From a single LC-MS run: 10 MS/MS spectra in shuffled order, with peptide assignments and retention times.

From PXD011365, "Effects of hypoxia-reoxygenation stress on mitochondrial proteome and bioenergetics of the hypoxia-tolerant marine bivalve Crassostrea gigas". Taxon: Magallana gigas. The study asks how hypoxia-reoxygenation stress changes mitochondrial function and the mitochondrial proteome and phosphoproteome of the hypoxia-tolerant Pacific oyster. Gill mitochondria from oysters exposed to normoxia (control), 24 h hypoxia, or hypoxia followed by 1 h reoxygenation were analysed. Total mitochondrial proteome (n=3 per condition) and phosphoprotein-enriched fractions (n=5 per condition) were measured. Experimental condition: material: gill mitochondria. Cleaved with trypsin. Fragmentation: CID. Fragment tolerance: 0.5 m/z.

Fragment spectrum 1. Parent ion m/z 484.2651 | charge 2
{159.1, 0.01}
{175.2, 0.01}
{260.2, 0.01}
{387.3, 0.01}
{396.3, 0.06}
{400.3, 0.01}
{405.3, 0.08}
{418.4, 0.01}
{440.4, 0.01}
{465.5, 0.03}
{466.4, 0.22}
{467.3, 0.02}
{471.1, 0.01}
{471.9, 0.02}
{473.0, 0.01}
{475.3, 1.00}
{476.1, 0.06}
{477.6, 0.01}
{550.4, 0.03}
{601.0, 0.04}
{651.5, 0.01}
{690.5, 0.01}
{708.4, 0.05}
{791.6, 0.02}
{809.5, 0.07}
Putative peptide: SATGTYVLR
Probability correct: 0.99
Fragment matches:
159.1,b(2)
175.2,y(1)
260.2,b(3)
387.3,y(3)
396.3,y(7)-H2O++
400.3,b(5)-H2O
405.3,y(7)++
475.3,precursor-H2O++
550.4,y(4)
690.5,y(6)-H2O
708.4,y(6)
809.5,y(7)
Recorded at 27.9 min

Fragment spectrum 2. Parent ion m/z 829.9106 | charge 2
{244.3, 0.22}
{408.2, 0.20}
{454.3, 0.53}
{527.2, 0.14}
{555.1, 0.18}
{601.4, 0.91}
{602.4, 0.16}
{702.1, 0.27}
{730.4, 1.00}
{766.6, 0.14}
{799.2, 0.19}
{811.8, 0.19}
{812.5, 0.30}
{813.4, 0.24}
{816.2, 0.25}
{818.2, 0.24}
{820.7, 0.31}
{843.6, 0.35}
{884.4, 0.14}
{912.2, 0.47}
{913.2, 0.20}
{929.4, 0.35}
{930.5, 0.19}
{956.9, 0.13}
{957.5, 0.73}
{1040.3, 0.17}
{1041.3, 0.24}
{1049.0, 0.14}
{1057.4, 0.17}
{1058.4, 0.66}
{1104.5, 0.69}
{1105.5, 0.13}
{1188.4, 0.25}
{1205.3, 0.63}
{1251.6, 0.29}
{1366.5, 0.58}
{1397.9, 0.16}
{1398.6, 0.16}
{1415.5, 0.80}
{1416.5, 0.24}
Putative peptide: YEDFFNIEFPLPK
Probability correct: 0.99
Fragment matches:
244.3,y(2)
408.2,b(3)
454.3,y(4)
527.2,a(4)
555.1,b(4)
601.4,y(5)
602.4,y(5) isotope
702.1,b(5)
730.4,y(6)
799.2,b(6)-NH3
816.2,b(6)
820.7,precursor-H2O++
843.6,y(7)
929.4,b(7)
930.5,b(7) isotope
957.5,y(8)
1040.3,b(8)-H2O
1041.3,b(8)-NH3
1058.4,b(8)
1104.5,y(9)
1105.5,y(9) isotope
1188.4,b(9)-NH3
1205.3,b(9)
1251.6,y(10)
1366.5,y(11)
1398.6,b(11)-NH3
1415.5,b(11)
1416.5,b(11) isotope
Recorded at 76.0 min

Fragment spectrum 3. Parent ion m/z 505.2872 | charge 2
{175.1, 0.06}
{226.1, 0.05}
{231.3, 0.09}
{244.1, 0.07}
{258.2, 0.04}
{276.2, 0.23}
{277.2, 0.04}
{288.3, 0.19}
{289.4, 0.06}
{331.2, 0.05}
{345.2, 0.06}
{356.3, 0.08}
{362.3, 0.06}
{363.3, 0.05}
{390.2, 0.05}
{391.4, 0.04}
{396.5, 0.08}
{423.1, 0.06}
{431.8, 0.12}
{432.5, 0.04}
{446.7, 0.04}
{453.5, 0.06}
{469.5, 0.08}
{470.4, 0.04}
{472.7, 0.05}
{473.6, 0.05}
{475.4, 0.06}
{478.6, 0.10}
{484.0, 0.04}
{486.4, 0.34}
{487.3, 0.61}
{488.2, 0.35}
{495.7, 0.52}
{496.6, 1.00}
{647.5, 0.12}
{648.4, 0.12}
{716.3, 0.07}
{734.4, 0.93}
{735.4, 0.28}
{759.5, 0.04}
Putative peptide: FKSTAITNK
Probability correct: 0.99
Fragment matches:
244.1,y(2)-NH3
258.2,b(2)-H2O
276.2,b(2)
362.3,y(3)
431.8,y(8)++
475.4,y(4)
496.6,precursor-H2O++
647.5,y(6)
648.4,b(6)
734.4,y(7)
735.4,y(7) isotope
Recorded at 8.0 min

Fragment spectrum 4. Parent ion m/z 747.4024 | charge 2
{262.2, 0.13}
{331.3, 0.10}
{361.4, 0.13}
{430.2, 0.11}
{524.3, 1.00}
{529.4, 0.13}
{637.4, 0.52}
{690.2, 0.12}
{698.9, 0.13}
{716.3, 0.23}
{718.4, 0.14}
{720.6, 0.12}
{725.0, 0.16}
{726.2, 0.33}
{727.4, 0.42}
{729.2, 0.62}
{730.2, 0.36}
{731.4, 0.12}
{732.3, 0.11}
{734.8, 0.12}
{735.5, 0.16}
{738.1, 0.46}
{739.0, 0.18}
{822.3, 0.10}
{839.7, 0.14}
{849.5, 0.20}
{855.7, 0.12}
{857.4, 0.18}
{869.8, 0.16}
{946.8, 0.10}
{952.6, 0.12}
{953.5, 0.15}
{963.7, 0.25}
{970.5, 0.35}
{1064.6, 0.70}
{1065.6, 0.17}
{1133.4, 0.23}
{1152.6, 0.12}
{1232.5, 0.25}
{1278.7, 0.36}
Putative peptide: SQDVTNVIIYVSR
Probability correct: 0.99
Fragment matches:
262.2,y(2)
331.3,b(3)
361.4,y(3)
430.2,b(4)
524.3,y(4)
637.4,y(5)
716.3,a(7)
726.2,b(7)-H2O
738.1,precursor-H2O++
849.5,y(7)
857.4,b(8)
952.6,b(9)-H2O
953.5,b(9)-NH3
963.7,y(8)
970.5,b(9)
1064.6,y(9)
1065.6,y(9) isotope
1133.4,b(10)
1232.5,b(11)
1278.7,y(11)
Recorded at 60.3 min

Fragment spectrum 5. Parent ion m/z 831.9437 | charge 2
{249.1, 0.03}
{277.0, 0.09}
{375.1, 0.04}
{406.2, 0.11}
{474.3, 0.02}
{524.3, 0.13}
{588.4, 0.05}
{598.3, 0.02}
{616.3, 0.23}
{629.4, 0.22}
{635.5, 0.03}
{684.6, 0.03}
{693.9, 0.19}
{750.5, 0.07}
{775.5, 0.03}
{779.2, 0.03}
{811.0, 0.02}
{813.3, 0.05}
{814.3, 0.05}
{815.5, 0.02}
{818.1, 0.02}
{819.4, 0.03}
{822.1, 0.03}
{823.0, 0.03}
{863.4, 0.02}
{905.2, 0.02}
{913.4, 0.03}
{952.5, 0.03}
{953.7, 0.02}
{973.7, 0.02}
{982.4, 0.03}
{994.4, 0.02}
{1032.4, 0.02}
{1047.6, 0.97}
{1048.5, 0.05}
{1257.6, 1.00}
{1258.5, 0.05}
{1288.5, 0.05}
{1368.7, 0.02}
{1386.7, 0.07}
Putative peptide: IYEPIPSLDFLAER
Probability correct: 0.99
Fragment matches:
249.1,a(2)
277.0,b(2)
375.1,y(3)
406.2,b(3)
524.3,y(9)++
588.4,a(5)
598.3,b(5)-H2O
616.3,b(5)
629.4,y(11)++
693.9,y(12)++
750.5,y(6)
775.5,y(13)++
863.4,y(7)
913.4,b(8)
1047.6,y(9)
1048.5,y(9) isotope
1257.6,y(11)
1258.5,y(11) isotope
1368.7,y(12)-H2O
1386.7,y(12)
Recorded at 75.4 min

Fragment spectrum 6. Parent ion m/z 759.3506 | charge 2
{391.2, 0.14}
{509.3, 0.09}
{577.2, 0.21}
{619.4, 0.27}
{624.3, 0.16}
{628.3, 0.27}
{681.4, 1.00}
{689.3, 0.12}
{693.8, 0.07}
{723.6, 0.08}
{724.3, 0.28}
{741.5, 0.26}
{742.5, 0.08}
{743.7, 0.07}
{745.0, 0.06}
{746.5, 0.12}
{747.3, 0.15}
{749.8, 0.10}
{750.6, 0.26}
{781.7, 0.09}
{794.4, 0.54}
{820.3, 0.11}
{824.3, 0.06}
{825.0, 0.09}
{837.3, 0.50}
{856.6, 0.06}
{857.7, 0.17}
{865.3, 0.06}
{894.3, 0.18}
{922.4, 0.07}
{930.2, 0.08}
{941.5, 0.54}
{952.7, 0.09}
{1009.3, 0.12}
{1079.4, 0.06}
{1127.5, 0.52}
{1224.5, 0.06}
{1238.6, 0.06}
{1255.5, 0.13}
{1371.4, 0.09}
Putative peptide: MMQWFLGDNTFK
Probability correct: 0.99
Fragment matches:
391.2,b(3)
509.3,y(4)
577.2,b(4)
619.4,y(10)-H2O++
624.3,y(5)
628.3,y(10)++
681.4,y(6)
693.8,y(11)++
724.3,b(5)
750.6,precursor-H2O++
794.4,y(7)
820.3,b(6)-NH3
837.3,b(6)
894.3,b(7)
941.5,y(8)
1009.3,b(8)
1127.5,y(9)
1224.5,b(10)
1238.6,y(10)-NH3
1255.5,y(10)
1371.4,b(11)
Recorded at 74.6 min

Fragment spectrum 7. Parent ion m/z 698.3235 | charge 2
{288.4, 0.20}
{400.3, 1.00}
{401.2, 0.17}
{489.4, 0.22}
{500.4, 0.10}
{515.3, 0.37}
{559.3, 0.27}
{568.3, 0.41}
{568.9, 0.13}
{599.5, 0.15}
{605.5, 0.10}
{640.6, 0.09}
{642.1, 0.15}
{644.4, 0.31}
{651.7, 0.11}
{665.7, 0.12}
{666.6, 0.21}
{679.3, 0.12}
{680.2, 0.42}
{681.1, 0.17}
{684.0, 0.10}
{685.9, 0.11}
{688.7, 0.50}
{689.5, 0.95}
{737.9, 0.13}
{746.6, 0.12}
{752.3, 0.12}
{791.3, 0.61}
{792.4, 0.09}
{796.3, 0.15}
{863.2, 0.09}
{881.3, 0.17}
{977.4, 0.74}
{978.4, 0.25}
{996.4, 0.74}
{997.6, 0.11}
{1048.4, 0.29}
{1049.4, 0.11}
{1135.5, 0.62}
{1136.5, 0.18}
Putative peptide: LFSAWM(+15.99)EDPQR
Probability correct: 0.99
Fragment matches:
400.3,y(3)
489.4,y(7)++
515.3,y(4)
568.3,y(9)++
642.1,y(10)++
644.4,y(5)
689.5,precursor-H2O++
752.3,b(6)
791.3,y(6)
792.4,y(6) isotope
881.3,b(7)
977.4,y(7)
996.4,b(8)
997.6,b(8) isotope
1048.4,y(8)
1049.4,y(8) isotope
1135.5,y(9)
1136.5,y(9) isotope
Recorded at 50.8 min

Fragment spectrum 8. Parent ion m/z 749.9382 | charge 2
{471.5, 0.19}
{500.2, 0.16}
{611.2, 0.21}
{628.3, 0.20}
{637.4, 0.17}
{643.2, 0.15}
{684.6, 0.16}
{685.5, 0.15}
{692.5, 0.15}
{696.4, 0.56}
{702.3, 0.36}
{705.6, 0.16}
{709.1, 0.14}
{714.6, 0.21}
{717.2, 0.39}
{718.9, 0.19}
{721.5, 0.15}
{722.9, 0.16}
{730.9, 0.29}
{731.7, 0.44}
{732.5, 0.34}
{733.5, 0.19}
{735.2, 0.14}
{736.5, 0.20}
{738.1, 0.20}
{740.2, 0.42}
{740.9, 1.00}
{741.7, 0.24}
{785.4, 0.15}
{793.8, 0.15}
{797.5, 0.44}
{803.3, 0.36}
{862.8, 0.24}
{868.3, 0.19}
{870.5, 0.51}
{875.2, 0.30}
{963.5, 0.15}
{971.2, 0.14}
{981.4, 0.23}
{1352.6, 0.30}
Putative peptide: GFITVIATPQPNIK
Probability correct: 0.99
Fragment matches:
500.2,b(5)-H2O
696.4,y(6)
702.3,b(7)
721.5,y(13)++
740.9,precursor-H2O++
785.4,b(8)-H2O
797.5,y(7)
803.3,b(8)
868.3,y(8)
963.5,y(9)-H2O
981.4,y(9)
1352.6,b(13)
Recorded at 58.8 min

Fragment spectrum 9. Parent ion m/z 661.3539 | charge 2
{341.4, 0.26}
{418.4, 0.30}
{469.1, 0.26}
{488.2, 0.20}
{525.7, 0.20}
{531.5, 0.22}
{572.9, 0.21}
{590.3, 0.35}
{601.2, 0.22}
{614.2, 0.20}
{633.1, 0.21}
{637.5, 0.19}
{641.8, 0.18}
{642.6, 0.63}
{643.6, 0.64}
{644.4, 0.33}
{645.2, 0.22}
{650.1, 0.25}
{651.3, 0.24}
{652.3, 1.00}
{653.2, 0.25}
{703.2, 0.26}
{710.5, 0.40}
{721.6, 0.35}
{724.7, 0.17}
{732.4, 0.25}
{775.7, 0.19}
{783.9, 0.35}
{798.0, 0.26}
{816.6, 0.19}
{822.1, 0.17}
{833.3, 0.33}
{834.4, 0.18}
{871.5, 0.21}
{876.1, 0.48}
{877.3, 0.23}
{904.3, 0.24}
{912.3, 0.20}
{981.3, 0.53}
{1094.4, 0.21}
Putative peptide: NLIFLMTANER
Probability correct: 0.99
Fragment matches:
341.4,b(3)
418.4,y(3)
488.2,b(4)
590.3,y(5)
601.2,b(5)
652.3,precursor-H2O++
721.6,y(6)
732.4,b(6)
816.6,b(7)-NH3 or y(7)-H2O
833.3,b(7)
904.3,b(8)
981.3,y(8)
1094.4,y(9)
Recorded at 68.8 min

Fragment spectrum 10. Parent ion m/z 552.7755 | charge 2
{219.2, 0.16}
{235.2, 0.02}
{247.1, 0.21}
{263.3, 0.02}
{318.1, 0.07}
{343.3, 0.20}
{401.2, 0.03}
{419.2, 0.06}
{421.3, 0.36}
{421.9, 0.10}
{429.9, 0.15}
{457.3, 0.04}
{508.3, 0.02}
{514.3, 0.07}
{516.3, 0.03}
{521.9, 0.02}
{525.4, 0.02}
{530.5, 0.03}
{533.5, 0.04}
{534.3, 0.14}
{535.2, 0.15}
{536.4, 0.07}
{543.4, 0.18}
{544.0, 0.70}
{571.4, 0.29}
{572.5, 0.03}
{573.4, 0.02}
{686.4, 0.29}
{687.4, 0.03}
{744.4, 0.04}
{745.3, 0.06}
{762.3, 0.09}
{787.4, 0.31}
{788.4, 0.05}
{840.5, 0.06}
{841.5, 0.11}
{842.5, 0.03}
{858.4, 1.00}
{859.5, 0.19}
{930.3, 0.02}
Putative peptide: FVATDGGNPAR
Probability correct: 0.99
Fragment matches:
219.2,a(2)
247.1,b(2)
318.1,b(3)
343.3,y(3)
401.2,b(4)-H2O
419.2,b(4)
429.9,y(9)++
457.3,y(4)
514.3,y(5)
516.3,b(5)-H2O
534.3,b(5)
544.0,precursor-H2O++
571.4,y(6)
572.5,y(6) isotope
686.4,y(7)
687.4,y(7) isotope
744.4,b(8)-H2O
745.3,b(8)-NH3
762.3,b(8)
787.4,y(8)
788.4,y(8) isotope
840.5,y(9)-H2O
841.5,b(9)-H2O or y(9)-NH3
858.4,y(9)
859.5,b(9)
930.3,b(10)
Recorded at 21.2 min